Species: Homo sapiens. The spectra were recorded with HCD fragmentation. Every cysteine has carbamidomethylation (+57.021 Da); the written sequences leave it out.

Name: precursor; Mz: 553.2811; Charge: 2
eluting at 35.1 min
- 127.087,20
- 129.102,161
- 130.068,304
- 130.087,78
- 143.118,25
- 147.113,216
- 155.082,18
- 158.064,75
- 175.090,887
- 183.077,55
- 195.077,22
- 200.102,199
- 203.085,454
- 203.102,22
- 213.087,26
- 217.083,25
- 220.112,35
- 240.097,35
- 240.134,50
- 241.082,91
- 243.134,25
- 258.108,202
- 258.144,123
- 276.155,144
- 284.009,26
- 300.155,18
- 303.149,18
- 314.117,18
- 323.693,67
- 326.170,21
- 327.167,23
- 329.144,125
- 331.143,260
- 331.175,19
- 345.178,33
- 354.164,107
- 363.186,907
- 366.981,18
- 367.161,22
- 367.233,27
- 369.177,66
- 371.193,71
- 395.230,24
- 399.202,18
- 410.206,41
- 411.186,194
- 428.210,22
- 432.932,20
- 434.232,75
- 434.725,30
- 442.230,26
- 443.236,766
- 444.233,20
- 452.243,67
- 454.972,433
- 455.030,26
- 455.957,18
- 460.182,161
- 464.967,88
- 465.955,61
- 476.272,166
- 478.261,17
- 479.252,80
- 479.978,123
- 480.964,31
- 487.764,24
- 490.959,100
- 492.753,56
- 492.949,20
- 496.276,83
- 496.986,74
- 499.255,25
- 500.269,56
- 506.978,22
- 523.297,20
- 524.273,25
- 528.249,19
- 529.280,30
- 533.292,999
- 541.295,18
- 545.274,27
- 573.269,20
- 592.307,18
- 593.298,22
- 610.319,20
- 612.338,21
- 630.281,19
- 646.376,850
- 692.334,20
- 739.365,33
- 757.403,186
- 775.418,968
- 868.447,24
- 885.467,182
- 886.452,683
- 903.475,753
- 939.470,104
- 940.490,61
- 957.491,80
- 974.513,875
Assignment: MAQELGISEK (confident)
Mods: none
Molecular formula: C46H80N12O17S
Calculated mass: 1104.5485 Da
Precursor mass error: -0.8 ppm
Backbone bonds with an ion: 9 of 9
Protein match: Coiled-coil domain-containing protein 134 (CCDC134, Q9H6E4)
Location: 165-174
Organism: Homo sapiens
Order not fixed by the main ion series: none
Annotation: 129.102: y(1)-H2O, 130.087: y(1)-NH3, 147.113: y(1), 175.090: a(2), 200.102: internal-AQ, 203.085: b(2), 217.083: internal-SE, 240.097: internal-QE-H2O, 243.134: internal-EL, 258.108: internal-QE, 258.144: y(2)-H2O, 276.155: y(2), 300.155: internal-ELG, 303.149: a(3), 314.117: b(3)-NH3, 323.693: y(6)++, 329.144: internal-AQE, 331.143: b(3), 345.178: y(3)-H2O, 363.186: y(3), 371.193: internal-QEL, 428.210: internal-QELG, 442.230: internal-AQEL, 443.236: y(8)-H2O++, 452.243: y(8)++, 460.182: b(4), 476.272: y(4), 479.252: y(9)-NH3++, 487.764: y(9)++, 533.292: y(5), 545.274: a(5), 573.269: b(5), 646.376: y(6), 757.403: y(7)-H2O, 775.418: y(7), 885.467: y(8)-H2O, 886.452: y(8)-NH3, 903.475: y(8), 957.491: y(9)-NH3, 974.513: y(9)